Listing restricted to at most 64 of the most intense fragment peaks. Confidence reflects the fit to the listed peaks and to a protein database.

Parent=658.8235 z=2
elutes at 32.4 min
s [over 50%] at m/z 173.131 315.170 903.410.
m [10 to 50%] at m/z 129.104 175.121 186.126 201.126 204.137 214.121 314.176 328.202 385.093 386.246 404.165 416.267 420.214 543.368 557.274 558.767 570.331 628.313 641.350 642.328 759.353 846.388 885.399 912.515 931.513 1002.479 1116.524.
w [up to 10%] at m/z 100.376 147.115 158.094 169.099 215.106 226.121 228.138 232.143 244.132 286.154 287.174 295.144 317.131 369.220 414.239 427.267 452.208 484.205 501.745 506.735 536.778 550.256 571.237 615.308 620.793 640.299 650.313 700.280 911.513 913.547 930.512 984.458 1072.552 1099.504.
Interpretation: SLNVGSMAHSEGK (confident)
PTMs: none
Molecular formula: C53H89N17O20S
Error: +10.2 ppm
Share of listed intensity explained: 62%
Bond coverage: 11 of 12
Neutral mass: 1315.632 Da
Order not shown by the fragments: S10-E11
Assignments: y1 at 147.115; y2 at 204.137; y4 at 420.214; y5 at 557.274; y6 at 628.313; y7 at 759.353; y8 at 846.388; y9 at 903.410; y9^2+ at 452.208; y10 at 1002.479; y10^2+ at 501.745; y11 at 1116.524; y11^2+ at 558.767; y12^2+ at 615.308; b2 at 201.126; b3 at 315.170; b4 at 414.239; y1-18 at 129.104; y2-18 at 186.126; y9-18 at 885.399; y11-17 at 1099.504; y11-17^2+ at 550.256; a2 at 173.131; a3 at 287.174; a4 at 386.246; prec-17^2+ at 650.313; int NV at 214.121; int VGS-18 at 226.121; int LN at 228.138; int VGS at 244.132

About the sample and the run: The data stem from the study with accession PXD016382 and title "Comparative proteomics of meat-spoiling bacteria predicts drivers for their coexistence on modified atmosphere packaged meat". The sample: material: bacterial cells; medium: meat simulation medium; time: exponential growth phase. The peptides result from digestion with trypsin. Acquisition: HCD on Q Exactive HF-X.